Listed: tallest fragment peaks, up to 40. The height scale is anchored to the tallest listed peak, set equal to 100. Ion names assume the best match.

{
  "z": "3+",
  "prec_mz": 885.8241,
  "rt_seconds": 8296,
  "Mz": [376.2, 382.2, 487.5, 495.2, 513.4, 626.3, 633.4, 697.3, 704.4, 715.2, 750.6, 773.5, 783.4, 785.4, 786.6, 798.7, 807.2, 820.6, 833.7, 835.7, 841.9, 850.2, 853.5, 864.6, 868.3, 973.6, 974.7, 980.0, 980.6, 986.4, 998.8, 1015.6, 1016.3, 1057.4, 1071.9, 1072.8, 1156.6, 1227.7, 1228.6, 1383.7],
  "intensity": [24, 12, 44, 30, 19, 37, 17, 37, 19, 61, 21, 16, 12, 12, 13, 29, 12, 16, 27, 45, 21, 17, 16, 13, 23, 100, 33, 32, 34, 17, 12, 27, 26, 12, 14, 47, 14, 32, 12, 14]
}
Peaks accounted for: {"y1 +K(tmt)": 376.2, "y3 +SK(ac)": 633.4, "y4 +A": 704.4, "y7 +PTA": 973.6, "y7^2": 487.5, "y12^2": 715.2, "y13^2 +A": 750.6, "y14^2 +L": 807.2, "y15^2 +G": 835.7, "y17^2 +C(cam)E": 980.0, "y18^2 +A": 1015.6, "b5": 513.4, "b6 +L": 626.3, "b7 +A": 697.3, "b9 +C(cam)E": 986.4, "b11 +GL": 1156.6, "b12 +A": 1227.7, "b14 +GV": 1383.7, "b17^2 +SLV": 841.9, "b4-18": 382.2, "b16-18^2": 783.4, "y7 M+1": 974.7, "b12 M+1": 1228.6}
Best match: (ac)-AQASLLAC(cam)EGLAGVSLVPTAASK(ac)K(tmt), probability 99%
Mods: acetylation on the N-terminus, carbamidomethylation on C8, acetylation on K23 and a TMT 6/10/11-plex tag on K24
Calculated monoisotopic mass: 2654.4516 Da
Mass error: -0.4 ppm
Intensity explained: 65%
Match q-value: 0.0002
From protein: Zinc finger protein 740 (ZNF740, Q8NDX6)
Protein's organism: Homo sapiens
Precursor neutral mass: 2654.450 Da

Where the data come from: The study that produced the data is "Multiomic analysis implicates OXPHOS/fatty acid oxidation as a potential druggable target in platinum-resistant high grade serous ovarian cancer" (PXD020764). Origin (species): Homo sapiens. Sample details: material: cells; health: high grade serous ovarian cancer; extract: acetyl-lysine peptide enrichment (acetylome); multiplexed conditions: cell line pairs (platinum-sensitive and resistant), carboplatin 8 h, 24 h or vehicle, plus bridge channel. Enzyme: trypsin. The fragmentation method was CID, and the measurements were made on Orbitrap Fusion. Low-resolution MS/MS; allow 0.5 m/z on fragment masses.